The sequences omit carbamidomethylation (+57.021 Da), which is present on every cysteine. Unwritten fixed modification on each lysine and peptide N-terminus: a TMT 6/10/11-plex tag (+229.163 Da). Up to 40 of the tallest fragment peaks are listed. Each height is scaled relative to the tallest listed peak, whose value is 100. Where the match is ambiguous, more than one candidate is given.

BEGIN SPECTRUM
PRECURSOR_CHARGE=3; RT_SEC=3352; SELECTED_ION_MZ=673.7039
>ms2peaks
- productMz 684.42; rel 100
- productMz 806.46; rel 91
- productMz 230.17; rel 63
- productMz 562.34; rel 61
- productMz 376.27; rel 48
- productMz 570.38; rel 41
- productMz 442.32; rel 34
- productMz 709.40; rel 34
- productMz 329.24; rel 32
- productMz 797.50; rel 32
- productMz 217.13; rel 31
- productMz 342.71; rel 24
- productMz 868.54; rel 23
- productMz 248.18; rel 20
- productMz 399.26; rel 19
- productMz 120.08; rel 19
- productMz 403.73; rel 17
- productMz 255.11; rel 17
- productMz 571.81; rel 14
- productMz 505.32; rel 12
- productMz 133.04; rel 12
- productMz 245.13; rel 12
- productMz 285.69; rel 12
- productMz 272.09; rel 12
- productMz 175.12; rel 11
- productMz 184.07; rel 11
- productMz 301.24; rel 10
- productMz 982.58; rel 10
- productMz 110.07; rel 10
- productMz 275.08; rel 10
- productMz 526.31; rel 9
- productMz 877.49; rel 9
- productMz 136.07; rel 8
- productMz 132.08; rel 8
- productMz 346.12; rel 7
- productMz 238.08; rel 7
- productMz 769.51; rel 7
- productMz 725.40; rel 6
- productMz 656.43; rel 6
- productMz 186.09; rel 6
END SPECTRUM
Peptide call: VIQNLANCAPFGEK
Confidence: 0.99
Theoretical neutral mass: 2018.1025 Da
Explained intensity: 80%
Backbone bonds with an ion: 13 of 13
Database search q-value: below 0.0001
Species: Mus musculus
Neutral mass: 2018.090 Da
Annotation: 120.08 [imm. F], 133.04 [imm. C(cam)], 186.09 [internal AN], 217.13 [internal PF-CO], 230.17 [cleaved tag], 245.13 [internal PF], 275.08 [internal NC], 301.24 [a1], 329.24 [b1], 346.12 [internal ANC], 376.27 [y1], 403.73 [y5(2+)], 442.32 [b2], 505.32 [y2], 562.34 [y3], 570.38 [b3], 656.43 [a4], 684.42 [b4], 709.40 [y4], 769.51 [a5], 797.50 [b5], 806.46 [y5], 868.54 [b6], 877.49 [y6], 982.58 [b7]

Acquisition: Biological source: Mus musculus. Conditions of this sample: material: CD4+ T cell blasts; extract: streptavidin affinity purification; mixed: p110δ-AviTag vs control pull-down, unstimulated vs TCR-stimulated. Proteolysis was carried out with trypsin. Instrument used: Q Exactive Plus. Fragmentation used: HCD.